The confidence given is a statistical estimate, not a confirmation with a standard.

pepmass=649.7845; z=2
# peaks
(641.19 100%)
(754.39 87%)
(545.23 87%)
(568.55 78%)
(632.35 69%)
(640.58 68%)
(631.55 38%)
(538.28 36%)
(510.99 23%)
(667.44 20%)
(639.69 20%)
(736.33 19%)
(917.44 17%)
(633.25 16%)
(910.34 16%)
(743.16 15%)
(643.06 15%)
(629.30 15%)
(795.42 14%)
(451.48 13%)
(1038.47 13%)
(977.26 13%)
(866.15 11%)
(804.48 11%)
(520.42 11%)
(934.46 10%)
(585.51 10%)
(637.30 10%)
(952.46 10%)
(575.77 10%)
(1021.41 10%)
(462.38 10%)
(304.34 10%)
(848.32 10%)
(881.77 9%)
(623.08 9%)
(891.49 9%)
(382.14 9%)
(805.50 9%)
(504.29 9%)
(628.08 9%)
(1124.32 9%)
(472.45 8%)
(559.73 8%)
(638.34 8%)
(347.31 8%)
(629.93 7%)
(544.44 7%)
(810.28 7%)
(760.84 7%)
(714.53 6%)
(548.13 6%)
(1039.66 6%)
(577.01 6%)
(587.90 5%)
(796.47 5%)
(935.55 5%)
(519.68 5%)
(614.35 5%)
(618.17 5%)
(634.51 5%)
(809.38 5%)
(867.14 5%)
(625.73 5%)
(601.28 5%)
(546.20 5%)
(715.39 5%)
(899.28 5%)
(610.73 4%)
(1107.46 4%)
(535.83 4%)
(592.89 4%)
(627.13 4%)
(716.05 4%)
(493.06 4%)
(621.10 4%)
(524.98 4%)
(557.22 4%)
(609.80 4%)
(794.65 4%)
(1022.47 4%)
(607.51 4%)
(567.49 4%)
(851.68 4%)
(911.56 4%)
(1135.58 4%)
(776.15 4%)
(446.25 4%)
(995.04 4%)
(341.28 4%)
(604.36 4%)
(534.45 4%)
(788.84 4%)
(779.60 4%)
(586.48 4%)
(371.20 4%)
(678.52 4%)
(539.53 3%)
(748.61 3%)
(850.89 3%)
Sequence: (-17.03)-QVGNYSESFER (secure, 99%)
Molecular formula: C56H79N15O21 | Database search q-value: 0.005 | Order not fixed by the main ion series: Q1-N4, E10-R11
Fragment assignments:
641.19,precursor-H2O(2+)
754.39,y6
545.23,b5
632.35,b6
538.28,y4
667.44,y5
736.33,y6-H2O
917.44,y7
633.25,b6 isotope
304.34,y2
848.32,b8
382.14,b4
614.35,b6-H2O
546.20,b5 isotope
1107.46,b10-NH3
604.36,a6

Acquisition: Species listed for the study: Bathymodiolus thermophilus and Bathymodiolus azoricus. Proteolysis: trypsin. Low-resolution MS/MS; allow 0.5 m/z on fragment masses.